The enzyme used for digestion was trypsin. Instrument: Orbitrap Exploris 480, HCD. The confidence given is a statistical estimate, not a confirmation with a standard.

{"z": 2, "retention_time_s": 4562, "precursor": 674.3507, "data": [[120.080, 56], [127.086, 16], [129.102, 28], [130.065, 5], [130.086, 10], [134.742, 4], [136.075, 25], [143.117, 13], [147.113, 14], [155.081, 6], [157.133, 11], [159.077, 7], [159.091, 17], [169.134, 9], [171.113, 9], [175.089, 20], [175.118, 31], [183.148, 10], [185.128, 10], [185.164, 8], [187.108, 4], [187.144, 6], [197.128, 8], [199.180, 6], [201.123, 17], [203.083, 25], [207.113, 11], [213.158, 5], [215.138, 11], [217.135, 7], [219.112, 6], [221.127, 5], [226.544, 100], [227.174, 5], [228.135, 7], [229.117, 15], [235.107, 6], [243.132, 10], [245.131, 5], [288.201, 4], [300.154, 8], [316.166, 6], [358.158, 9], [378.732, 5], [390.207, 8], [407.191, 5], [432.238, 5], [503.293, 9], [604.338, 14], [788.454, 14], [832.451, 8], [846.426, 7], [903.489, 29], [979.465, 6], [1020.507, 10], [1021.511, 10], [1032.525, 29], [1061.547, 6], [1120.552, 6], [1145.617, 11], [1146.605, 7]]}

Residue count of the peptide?
Length: 13 residues.

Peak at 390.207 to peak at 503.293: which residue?
A gap of 113.086 fits leucine or isoleucine (L/I), residue mass 113.084.

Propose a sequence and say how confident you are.
AMLEDIATLTGGR
Estimated probability: 0.99

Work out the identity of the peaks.
y1 at 175.118, y9 at 903.489, y10 at 1032.525, b2 at 203.083, a2 at 175.089, y8 at 788.454, y6 at 604.338, y11 at 1145.617, y5 at 503.293, internal-LED at 358.158, y4 at 390.207, internal-DIA at 300.154, b3 at 316.166

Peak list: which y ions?
y1, y4, y5, y6, y8, y9, y10 and y11.